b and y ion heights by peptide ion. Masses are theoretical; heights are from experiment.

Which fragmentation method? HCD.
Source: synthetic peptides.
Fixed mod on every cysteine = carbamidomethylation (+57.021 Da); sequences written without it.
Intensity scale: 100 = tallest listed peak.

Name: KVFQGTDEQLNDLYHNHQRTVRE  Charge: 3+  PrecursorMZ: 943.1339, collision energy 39
1300.615,5 y21++
1227.081,3 y20++
1163.052,18 y19++
1134.541,9 y18++
1084.511,6 b18++
1084.017,6 y17++
1039.539,5 y8+
1033.495,3 b9+
1026.504,30 y16++
961.983,22 y15++
925.496,5 y7+
897.953,17 y14++
841.411,15 y13++
788.437,3 y6+
784.390,9 y12++
776.394,6 b7+
726.876,100 y11++
670.334,13 y10++
660.379,3 y5+
588.803,13 y9++
520.273,4 y8++
504.278,21 y4+
463.252,4 y7++
403.230,13 y3+
394.722,2 y6++
375.239,14 b3+
304.162,14 y2+
228.171,20 b2+
148.060,2 y1+

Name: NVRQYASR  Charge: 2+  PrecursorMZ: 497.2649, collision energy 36
819.411,31 b7+
732.379,46 b6+
661.342,30 b5+
624.310,88 y5+
498.278,32 b4+
496.251,54 y4+
440.243,14 y7++
390.709,16 y6++
370.220,31 b3+
333.188,29 y3+
331.174,2 b5++
262.151,16 y2+
214.119,25 b2+
175.119,100 y1+

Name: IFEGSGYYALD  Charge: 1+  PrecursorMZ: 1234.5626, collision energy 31
988.441,29 b9+
917.404,18 b8+
754.341,61 b7+
644.293,9 y5+
591.277,42 b6+
534.256,20 b5+
481.229,26 y4+
447.224,26 b4+
390.202,30 b3+
318.166,9 y3+
261.160,100 b2+
247.129,63 y2+

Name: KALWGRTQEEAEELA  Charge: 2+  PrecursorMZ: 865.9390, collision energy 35
1418.655,5 y12+
1399.696,10 b12+
1270.654,12 b11+
1232.575,13 y11+
1199.617,25 b10+
1175.554,3 y10+
1070.574,19 b9+
941.532,11 b8+
821.415,12 b14++
764.873,84 b13++
712.425,12 b6+
700.352,100 b12++
635.831,79 b11++
600.312,69 b10++
556.324,3 b5+
535.791,28 b9++
499.303,22 b4+
332.182,6 y3+
313.223,51 b3+
203.139,77 y2+
200.139,44 b2+

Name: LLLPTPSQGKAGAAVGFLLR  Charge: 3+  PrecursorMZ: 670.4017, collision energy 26
1159.695,1 y12+
1102.673,1 y11+
974.578,2 y10+
948.557,2 y19++
903.541,2 y9+
892.015,22 y18++
835.473,100 y17++
786.946,5 y16++
775.482,2 y7+
736.423,36 y15++
704.445,1 y6+
702.914,1 b15++
687.896,1 y14++
653.380,1 b14++
644.380,1 y13++
605.377,5 y5+
580.351,1 y12++
548.355,1 y4+
538.360,1 b5+
401.287,1 y3+
352.726,1 y6++
340.259,9 b3+
227.175,41 b2+
175.119,1 y1+

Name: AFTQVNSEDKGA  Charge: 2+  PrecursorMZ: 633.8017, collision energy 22
1048.491,61 y10+
992.432,13 b9+
947.443,30 y9+
877.405,6 b8+
819.384,59 y8+
748.362,4 b7+
720.316,81 y7+
661.330,9 b6+
606.273,33 y6+
598.283,19 y11++
589.278,31 b11++
560.767,10 b10++
547.287,34 b5+
524.749,100 y10++
474.225,8 y9++
448.219,16 b4+
390.198,11 y4+
320.160,19 b3+
275.171,10 y3+
219.113,36 b2+
147.076,8 y2+

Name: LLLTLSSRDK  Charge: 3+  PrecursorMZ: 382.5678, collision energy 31
919.521,6 y8+
806.437,76 y7+
705.389,89 y6+
592.305,100 y5+
516.806,12 y9++
505.273,17 y4+
460.264,49 y8++
403.722,46 y7++
353.198,30 y6++
296.656,4 y5++
227.175,42 b2+
147.113,9 y1+